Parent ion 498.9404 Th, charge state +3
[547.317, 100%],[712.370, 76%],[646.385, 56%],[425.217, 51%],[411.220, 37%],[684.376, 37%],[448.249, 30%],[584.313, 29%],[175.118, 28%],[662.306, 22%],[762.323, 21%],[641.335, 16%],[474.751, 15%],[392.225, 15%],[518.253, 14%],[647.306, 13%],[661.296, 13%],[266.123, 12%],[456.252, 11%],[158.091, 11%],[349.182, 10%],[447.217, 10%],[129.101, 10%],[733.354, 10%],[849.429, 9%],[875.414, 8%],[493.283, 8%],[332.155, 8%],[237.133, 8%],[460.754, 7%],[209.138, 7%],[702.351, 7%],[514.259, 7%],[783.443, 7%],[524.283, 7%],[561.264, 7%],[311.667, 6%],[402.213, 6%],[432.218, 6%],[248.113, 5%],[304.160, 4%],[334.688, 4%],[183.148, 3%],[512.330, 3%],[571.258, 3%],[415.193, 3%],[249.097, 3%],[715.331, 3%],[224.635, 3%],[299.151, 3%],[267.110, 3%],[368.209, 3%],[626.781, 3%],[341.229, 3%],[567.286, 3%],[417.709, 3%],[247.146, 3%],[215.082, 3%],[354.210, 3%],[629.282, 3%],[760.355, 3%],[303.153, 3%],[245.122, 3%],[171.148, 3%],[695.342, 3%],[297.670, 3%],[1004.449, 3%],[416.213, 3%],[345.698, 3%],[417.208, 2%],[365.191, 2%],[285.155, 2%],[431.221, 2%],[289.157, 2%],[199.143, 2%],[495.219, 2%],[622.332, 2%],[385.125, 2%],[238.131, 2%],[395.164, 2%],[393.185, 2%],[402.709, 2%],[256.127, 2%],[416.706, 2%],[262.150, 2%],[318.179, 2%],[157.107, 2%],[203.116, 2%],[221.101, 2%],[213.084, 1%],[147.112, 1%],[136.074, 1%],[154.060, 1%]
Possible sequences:
#1 RLAQDGAHVVVSSR (prob. 99%)
PTMs: none; Chemical formula: C62H107N23O20; Calculated monoisotopic mass: 1493.8063 Da; Matched intensity: 64%; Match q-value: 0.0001; Source protein: Dehydrogenase/reductase SDR family member 4 (DHRS4, Q9BTZ2); Protein positions: 51-64; Protein's organism: Homo sapiens; Order taken from the database: R1-A3, Q4-D5
What each peak is:
ion	m/z
y1-H2O	157.107
y1-NH3	158.091
internal VV-CO	171.148
y1	175.118
internal VV	199.143
internal HV-CO	209.138
internal HV	237.133
y2-NH3	245.122
y2	262.150
internal GAH	266.123
y3-NH3	332.155
b3	341.229
y3	349.182
internal GAHV	365.191
y7++	392.225
b8-H2O++	416.213
b8-NH3++	416.706
b8++	425.217
y4-NH3	431.221
y4	448.249
y9++	456.252
b9++	474.751
b10++	524.283
y5	547.317
b5-NH3	567.286
b5	584.313
b6	641.335
y6	646.385
a7	684.376
b7-NH3	695.342
b7	712.370
y7	783.443
b8	849.429

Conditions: Species listed for the study: Homo sapiens and Mus musculus. The sample: material: iPSC-derived cardiomyocytes; time: day 115 of differentiation; extract: mitochondria-enriched protein extract. The enzyme used for digestion was trypsin. Instrument: Q Exactive.